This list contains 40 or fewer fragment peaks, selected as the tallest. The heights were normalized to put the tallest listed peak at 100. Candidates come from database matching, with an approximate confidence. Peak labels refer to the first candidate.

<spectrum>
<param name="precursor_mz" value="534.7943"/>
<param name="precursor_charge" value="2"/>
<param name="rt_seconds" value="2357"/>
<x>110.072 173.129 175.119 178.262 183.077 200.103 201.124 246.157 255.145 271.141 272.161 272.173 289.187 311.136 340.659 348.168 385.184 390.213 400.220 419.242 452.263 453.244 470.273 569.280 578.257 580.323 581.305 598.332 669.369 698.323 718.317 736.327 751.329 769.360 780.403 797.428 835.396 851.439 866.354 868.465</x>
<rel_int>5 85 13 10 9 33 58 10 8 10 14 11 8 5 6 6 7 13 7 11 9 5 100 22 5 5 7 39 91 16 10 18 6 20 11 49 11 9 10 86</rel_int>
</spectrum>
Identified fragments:
y1 +R: 175.119
y2 +P: 272.173
y4 +PT: 470.273
y5 +Q: 598.332
y6 +A: 669.369
y8 +AQ: 868.465
b2 +SL: 201.124
b3 +A: 272.161
b4 +Q: 400.220
y2-NH3: 255.145
y4-H2O: 452.263
y5-H2O: 580.323
y7-H2O++: 390.213
y8-NH3: 851.439
b5-H2O: 453.244
b6-H2O: 581.305
a2: 173.129
internal-AQ: 200.103
internal-AQA: 271.141
ID: SLAQAQPTPR, very strong
Chemical formula: C45H77N15O15
Calculated mass: 1067.5724 Da
Cleavages seen: 7 of 9
Protein: Hypothetical conserved protein (RHE_CH02340, Q2K7R6)
Species: Rhizobium etli

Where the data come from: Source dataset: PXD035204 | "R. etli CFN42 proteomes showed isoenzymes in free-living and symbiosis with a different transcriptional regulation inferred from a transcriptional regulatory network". The sample was taken from Rhizobium etli CFN 42. Recorded for this sample: strain: CFN42; material: free-living cells; setting: free-living culture; time: 6 h growth; medium: minimal medium with ammonium chloride and succinate. The digestion used trypsin. Mass spectrometer: LTQ. Fragmentation method: HCD.